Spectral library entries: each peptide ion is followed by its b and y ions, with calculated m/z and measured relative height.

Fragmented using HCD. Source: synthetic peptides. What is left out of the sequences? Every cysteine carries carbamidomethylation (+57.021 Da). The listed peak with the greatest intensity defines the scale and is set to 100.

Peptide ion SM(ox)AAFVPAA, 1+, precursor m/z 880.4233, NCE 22
258.14  9 y3
306.11  2 b3
357.21  8 y4
377.15  5 b4
524.22  18 b5
623.29  100 b6
720.34  2 b7
791.38  5 b8

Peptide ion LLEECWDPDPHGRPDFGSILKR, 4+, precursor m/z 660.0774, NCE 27
175.12  11 y1
227.18  37 b2
356.22  9 b3
410.76  2 y7++
461.59  10 y12+++
485.26  6 b4
493.94  95 y13+++
532.29  3 y14+++
564.64  88 y15+++
594.85  3 y10++
602.98  17 y16+++
623.36  20 y11++
645.29  4 b5
665.01  15 y17+++
691.89  8 y12++
718.35  30 y18+++
740.41  100 y13++
761.36  24 y19+++
797.93  6 y14++
804.38  41 y20+++
820.50  8 y7
831.37  3 b6
842.07  11 y21+++
846.45  88 y15++
903.97  26 y16++
946.40  12 b7
997.01  17 y17++
1032.58  2 y9
1077.02  7 y18++
1158.48  3 b9

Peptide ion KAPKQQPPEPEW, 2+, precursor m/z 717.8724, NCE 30
205.10  13 y1
297.19  45 b3
334.14  7 y2
431.19  100 y3
502.78  18 b9++
551.31  5 b10++
615.83  52 b11++
657.29  17 y5
778.46  31 b7
1004.55  71 b9
1138.55  42 y9
1230.65  4 b11

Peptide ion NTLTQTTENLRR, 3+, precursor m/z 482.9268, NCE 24
175.12  2 y1
216.10  14 b2
329.18  3 b3
394.72  4 y6++
445.25  11 y7++
509.28  18 y8++
559.80  91 y9++
616.34  100 y10++
666.87  14 y11++

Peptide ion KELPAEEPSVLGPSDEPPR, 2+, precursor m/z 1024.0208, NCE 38
175.12  14 y1
258.14  14 b2
272.17  3 y2
369.22  98 y3
371.23  33 b3
498.27  75 y4
539.32  2 b5
625.82  3 y12++
668.36  8 b6
797.40  29 b7
854.40  44 y8
895.45  2 y17++
967.48  35 y9
1066.55  7 y10
1153.58  7 y11
1250.64  100 y12
1379.68  12 y13
1508.72  6 y14
1579.76  3 y15
1676.81  17 y16
1678.82  3 b16

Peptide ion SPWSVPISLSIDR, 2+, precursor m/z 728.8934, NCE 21
185.09  3 b2
371.17  8 b3
458.20  6 b4
490.26  2 y4
557.27  26 b5
636.85  10 y11++
685.38  3 y12++
690.38  3 y6
900.51  100 y8
999.58  6 y9
1086.62  10 y10
1272.69  3 y11

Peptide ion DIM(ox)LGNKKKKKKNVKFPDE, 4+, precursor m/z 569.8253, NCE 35
148.06  100 y1
229.12  45 b2
263.09  16 y2
360.14  82 y3
376.15  29 b3
476.96  2 b12+++
488.76  5 y8++
496.97  2 y12+++
507.21  19 y4
548.00  6 b14+++
552.81  6 y9++
577.68  4 y14+++
590.70  4 b15+++
596.69  42 y15+++
616.85  6 y10++
634.38  76 y16+++
635.30  7 y5
639.72  2 b16+++
680.90  8 y11++
683.39  95 y17+++
710.41  4 b18+++
744.95  5 y12++
809.00  3 y13++
821.50  5 b14++
848.41  5 y7
885.54  3 b15++
894.53  8 y15++
951.07  4 y16++
976.51  3 y8